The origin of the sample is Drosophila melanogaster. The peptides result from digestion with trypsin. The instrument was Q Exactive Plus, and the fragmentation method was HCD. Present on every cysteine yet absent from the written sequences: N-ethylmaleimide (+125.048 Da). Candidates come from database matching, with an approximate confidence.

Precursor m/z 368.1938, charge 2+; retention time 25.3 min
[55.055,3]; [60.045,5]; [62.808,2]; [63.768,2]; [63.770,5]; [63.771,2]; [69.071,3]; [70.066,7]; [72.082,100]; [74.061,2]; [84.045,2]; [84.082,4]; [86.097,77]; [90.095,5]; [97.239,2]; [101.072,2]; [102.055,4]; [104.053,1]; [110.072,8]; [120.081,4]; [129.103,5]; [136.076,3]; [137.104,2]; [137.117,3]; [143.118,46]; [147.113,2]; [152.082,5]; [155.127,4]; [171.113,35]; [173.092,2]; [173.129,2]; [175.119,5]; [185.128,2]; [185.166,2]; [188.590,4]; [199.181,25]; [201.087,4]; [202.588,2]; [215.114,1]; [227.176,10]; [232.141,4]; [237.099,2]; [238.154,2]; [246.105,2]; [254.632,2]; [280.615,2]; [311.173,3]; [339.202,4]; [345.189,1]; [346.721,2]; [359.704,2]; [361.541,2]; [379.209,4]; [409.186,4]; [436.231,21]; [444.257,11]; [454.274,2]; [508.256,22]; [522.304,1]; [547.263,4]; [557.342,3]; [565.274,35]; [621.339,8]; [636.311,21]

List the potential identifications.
{"VAEGFGR": "secure"}

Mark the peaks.
72.08: immonium V, 84.05: immonium E-H2O, 102.06: immonium E, 120.08: immonium F, 143.12: a(2), 171.11: b(2), 173.09: int(AE-CO), 175.12: y(1), 201.09: int(AE), 215.11: y(2)-NH3, 232.14: y(2), 379.21: y(3), 436.23: y(4), 547.26: y(5)-H2O, 565.27: y(5), 636.31: y(6)

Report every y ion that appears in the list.
y1, y2, y3, y4, y5 and y6.

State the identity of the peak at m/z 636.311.
It is y(6) at m/z 636.311: the last 6 residues (AEGFGR), charge 1+.

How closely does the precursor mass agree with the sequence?
The m/z calculates to 368.1928, so the error is +2.6 ppm.